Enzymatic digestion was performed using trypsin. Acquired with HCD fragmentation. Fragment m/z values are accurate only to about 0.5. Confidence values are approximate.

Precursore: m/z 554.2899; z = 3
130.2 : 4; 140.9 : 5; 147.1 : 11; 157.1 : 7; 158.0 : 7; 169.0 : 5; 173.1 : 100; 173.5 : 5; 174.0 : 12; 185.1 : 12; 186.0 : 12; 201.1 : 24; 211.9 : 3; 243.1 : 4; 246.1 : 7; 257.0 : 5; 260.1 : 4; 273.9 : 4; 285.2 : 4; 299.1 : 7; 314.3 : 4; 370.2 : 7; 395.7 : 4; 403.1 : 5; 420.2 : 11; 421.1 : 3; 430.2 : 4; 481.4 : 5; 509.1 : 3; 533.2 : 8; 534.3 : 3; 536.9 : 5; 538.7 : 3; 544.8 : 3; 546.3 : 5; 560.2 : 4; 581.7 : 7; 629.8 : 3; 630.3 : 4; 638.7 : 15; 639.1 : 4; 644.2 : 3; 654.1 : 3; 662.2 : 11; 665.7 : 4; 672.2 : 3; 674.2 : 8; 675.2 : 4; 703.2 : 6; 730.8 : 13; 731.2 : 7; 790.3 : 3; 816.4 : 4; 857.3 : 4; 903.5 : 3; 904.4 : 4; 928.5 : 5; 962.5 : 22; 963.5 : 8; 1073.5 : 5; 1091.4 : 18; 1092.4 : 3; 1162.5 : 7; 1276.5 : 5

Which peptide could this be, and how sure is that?
SLLANAEGDKEIC(cam)IK
How sure: 0.99

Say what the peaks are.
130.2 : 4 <none>; 140.9 : 5 <none>; 147.1 : 11 <y1+>; 157.1 : 7 <none>; 158.0 : 7 <none>; 169.0 : 5 <none>; 173.1 : 100 <a2+>; 173.5 : 5 <none>; 174.0 : 12 <none>; 185.1 : 12 <none>; 186.0 : 12 <none>; 201.1 : 24 <b2+>; 211.9 : 3 <none>; 243.1 : 4 <y2-NH3+>; 246.1 : 7 <none>; 257.0 : 5 <none>; 260.1 : 4 <y2+>; 273.9 : 4 <none>; 285.2 : 4 <none>; 299.1 : 7 <none>; 314.3 : 4 <b3+>; 370.2 : 7 <none>; 395.7 : 4 <none>; 403.1 : 5 <none>; 420.2 : 11 <y3+>; 421.1 : 3 <y3+ isotope>; 430.2 : 4 <none>; 481.4 : 5 <none>; 509.1 : 3 <none>; 533.2 : 8 <y4+>; 534.3 : 3 <y4+ isotope>; 536.9 : 5 <none>; 538.7 : 3 <none>; 544.8 : 3 <none>; 546.3 : 5 <y9++>; 560.2 : 4 <none>; 581.7 : 7 <y10++>; 629.8 : 3 <none>; 630.3 : 4 <none>; 638.7 : 15 <y11++>; 639.1 : 4 <none>; 644.2 : 3 <none>; 654.1 : 3 <none>; 662.2 : 11 <y5+>; 665.7 : 4 <none>; 672.2 : 3 <none>; 674.2 : 8 <y12++>; 675.2 : 4 <none>; 703.2 : 6 <none>; 730.8 : 13 <y13++>; 731.2 : 7 <none>; 790.3 : 3 <y6+>; 816.4 : 4 <none>; 857.3 : 4 <none>; 903.5 : 3 <none>; 904.4 : 4 <none>; 928.5 : 5 <none>; 962.5 : 22 <y8+>; 963.5 : 8 <y8+ isotope>; 1073.5 : 5 <none>; 1091.4 : 18 <y9+>; 1092.4 : 3 <y9+ isotope>; 1162.5 : 7 <y10+>; 1276.5 : 5 <y11+>

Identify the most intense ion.
m/z 173.1: a2+, the first 2 residues (SL), charge 1+, minus CO.

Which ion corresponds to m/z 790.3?
The ion y6+ accounts for m/z 790.3: the last 6 residues (KEICIK), charge 1+.

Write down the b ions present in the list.
b2 and b3.

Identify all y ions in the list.
y1, y2, y3, y4, y5, y6, y8, y9, y10, y11, y12 and y13.